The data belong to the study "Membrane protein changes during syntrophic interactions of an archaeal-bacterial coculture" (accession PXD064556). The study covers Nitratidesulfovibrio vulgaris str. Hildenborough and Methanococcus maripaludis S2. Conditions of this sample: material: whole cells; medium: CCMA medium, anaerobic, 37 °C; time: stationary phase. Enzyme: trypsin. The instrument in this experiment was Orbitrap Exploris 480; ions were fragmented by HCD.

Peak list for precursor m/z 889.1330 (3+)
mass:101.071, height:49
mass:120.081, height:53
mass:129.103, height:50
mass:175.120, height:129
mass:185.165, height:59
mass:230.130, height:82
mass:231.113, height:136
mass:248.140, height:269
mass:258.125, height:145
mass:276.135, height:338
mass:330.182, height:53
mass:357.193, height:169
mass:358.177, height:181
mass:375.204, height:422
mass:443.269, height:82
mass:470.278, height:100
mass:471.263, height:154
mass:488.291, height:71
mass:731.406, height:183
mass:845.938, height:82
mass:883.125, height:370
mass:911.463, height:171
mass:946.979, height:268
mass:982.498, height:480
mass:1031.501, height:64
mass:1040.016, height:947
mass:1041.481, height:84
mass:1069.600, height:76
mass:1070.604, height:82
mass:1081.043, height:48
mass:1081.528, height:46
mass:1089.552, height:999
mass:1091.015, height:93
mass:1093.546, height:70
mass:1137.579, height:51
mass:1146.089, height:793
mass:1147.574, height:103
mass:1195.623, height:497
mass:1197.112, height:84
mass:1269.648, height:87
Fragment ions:
101.071: a1
120.081: imm F
175.120: y1
248.140: a2
258.125: b2-H2O
276.135: b2
357.193: b3-H2O
358.177: b3-NH3
375.204: b3
470.278: b4-H2O
471.263: b4-NH3
488.291: b4
731.406: y12 2+
845.938: y14 2+
883.125: prec-H2O 3+
911.463: y15 2+
946.979: y16 2+
982.498: y17 2+
1031.501: y18-NH3 2+
1040.016: y18 2+
1081.043: y19-NH3 2+
1089.552: b10
1093.546: y9
1137.579: y20-NH3 2+
1146.089: y20 2+
1195.623: y21 2+
Peptide candidates:
* QFVIVDAAMNDLVRPSLYASYHR - 99%
Bond coverage: 12 of 22; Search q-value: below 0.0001; Protein's organism: Nitratidesulfovibrio vulgaris; Measured neutral mass: 2664.377 Da